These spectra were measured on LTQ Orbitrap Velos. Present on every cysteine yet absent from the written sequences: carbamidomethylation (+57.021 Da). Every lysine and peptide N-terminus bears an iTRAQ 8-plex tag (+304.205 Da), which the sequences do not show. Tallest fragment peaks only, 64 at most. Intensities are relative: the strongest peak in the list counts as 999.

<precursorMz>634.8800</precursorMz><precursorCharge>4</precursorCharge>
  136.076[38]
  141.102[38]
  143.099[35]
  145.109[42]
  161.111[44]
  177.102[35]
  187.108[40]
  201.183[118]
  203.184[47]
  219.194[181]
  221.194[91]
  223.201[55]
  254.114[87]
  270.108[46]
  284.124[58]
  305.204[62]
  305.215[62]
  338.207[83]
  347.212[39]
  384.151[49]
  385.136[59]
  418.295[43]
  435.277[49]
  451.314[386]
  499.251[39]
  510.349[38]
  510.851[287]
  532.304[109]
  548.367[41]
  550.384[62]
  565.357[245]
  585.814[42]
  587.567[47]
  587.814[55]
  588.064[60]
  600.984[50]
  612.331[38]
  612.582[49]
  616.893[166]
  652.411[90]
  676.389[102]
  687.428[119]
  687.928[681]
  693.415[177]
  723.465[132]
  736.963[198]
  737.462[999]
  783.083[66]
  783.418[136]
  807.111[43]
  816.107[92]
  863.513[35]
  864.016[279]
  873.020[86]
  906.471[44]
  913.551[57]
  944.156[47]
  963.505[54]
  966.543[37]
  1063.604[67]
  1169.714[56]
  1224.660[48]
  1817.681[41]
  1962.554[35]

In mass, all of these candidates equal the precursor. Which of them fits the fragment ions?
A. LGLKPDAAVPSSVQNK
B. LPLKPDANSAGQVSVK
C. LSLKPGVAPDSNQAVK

A
Totals of matched b and y ions: 14 for A, 3 for B and 6 for C.

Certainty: very high, 99%
Annotated peaks:
187.108 → internal SV
284.124 → internal PDA
305.215 → tag ion
347.212 → y3++
418.295 → b1
451.314 → y1
499.251 → internal PSSVQ
510.851 → b4++
532.304 → y7++
565.357 → y2
616.893 → b6++
652.411 → b7++
676.389 → y3-NH3
687.928 → b8++
693.415 → y3
737.462 → b9++
864.016 → b12-H2O++
873.020 → b12++
913.551 → b13-H2O++
966.543 → y6
1063.604 → y7